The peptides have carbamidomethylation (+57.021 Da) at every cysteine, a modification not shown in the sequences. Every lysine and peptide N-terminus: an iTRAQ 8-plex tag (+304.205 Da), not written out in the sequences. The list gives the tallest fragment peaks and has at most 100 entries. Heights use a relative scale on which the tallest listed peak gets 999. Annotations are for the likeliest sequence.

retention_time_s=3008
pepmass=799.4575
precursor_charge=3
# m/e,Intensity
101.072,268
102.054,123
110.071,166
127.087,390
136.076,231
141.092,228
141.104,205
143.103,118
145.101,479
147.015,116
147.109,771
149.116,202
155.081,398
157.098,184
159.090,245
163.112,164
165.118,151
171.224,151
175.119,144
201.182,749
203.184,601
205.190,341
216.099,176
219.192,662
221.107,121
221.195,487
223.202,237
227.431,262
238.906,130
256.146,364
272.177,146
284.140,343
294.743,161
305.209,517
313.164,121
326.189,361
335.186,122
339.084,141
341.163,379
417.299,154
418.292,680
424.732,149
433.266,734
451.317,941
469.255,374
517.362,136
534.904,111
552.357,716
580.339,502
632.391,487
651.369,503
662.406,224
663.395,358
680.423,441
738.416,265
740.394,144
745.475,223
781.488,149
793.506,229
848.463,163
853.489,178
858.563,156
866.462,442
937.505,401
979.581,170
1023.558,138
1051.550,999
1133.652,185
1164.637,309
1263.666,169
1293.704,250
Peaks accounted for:
* 451.317 = y1+
* 552.357 = y2+
* 680.423 = y3+
* 793.506 = y4+
* 979.581 = y5+
* 1133.652 = y7+
* 433.266 = b1+
* 580.339 = b2+
* 651.369 = b3+
* 738.416 = b4+
* 866.462 = b5+
* 937.505 = b6+
* 1051.550 = b7+
* 1164.637 = b8+
* 662.406 = y3-H2O+
* 663.395 = y3-NH3+
* 848.463 = b5-H2O+
* 101.072 = imm. Q
* 159.090 = imm. W
* 305.209 = whole tag
Proposed peptide: QFASQANIVGPWIQTK (99%)
Mods: only the fixed ones
Calculated mass: 2395.3473 Da
Bond coverage: 14 of 15
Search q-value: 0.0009
Residues the ladder does not order: G10-P11

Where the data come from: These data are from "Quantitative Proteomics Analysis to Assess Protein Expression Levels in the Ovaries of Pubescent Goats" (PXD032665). Species sampled: Capra hircus. Experimental condition: strain: Anhui white goat; material: ovary; itraq mix: prepubertal and pubertal ovaries. The sample was digested using trypsin. Instrument = Q Exactive HF.